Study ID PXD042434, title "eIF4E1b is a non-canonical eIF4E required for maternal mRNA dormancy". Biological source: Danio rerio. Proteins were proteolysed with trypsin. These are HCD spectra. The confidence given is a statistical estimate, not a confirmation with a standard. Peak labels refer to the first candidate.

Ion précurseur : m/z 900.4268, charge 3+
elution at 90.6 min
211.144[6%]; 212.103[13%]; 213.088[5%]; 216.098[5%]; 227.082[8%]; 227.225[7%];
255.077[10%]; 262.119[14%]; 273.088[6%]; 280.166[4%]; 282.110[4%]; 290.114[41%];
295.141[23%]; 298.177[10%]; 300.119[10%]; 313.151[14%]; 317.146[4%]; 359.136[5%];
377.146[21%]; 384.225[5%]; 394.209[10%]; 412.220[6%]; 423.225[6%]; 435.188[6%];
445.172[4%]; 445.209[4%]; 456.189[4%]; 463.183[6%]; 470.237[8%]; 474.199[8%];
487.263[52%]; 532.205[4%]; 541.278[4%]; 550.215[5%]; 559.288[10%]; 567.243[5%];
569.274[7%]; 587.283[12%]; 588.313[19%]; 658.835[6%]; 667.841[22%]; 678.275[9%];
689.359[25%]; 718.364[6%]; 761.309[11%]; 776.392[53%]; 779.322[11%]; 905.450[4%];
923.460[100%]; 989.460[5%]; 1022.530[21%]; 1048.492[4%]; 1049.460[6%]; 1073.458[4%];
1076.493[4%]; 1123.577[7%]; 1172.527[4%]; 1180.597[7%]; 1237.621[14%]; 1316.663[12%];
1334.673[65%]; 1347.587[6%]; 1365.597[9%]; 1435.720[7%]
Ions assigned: internal PL = 211.144 | internal PGG = 212.103 | internal PD = 213.088 | internal SQ = 216.098 | a2 = 262.119 | internal SPL-H2O = 280.166 | internal PDS-H2O = 282.110 | b2 = 290.114 | internal SPL = 298.177 | internal PDS = 300.119 | internal TPGG = 313.151 | internal SQT = 317.146 | b3-H2O = 359.136 | b3 = 377.146 | internal PGGTV = 412.220 | internal PLPD = 423.225 | b4-H2O = 456.189 | internal PDSY = 463.183 | y5-NH3 = 470.237 | b4 = 474.199 | y5 = 487.263 | internal PDSYS = 550.215 | a5 = 559.288 | b5-H2O = 569.274 | b5 = 587.283 | y6 = 588.313 | y14-H2O²⁺ = 658.835 | y14²⁺ = 667.841 | internal PDSYSQ = 678.275 | y7 = 689.359 | y15²⁺ = 718.364 | y8 = 776.392 | y9-H2O = 905.450 | y9 = 923.460 | y10 = 1022.530 | y21-NH3²⁺ = 1048.492 | b9 = 1049.460 | y11 = 1123.577 | y12 = 1180.597 | y13 = 1237.621 | y14-H2O = 1316.663 | y14 = 1334.673 | b12-H2O = 1347.587 | b12 = 1365.597 | y15 = 1435.720
Top candidate: SW(ox)SPLPDSYSQTPGGTVFSTTPGGTR
Posterior probability: 75%
Not ruled out: n/a
Measured neutral mass: 2698.259 Da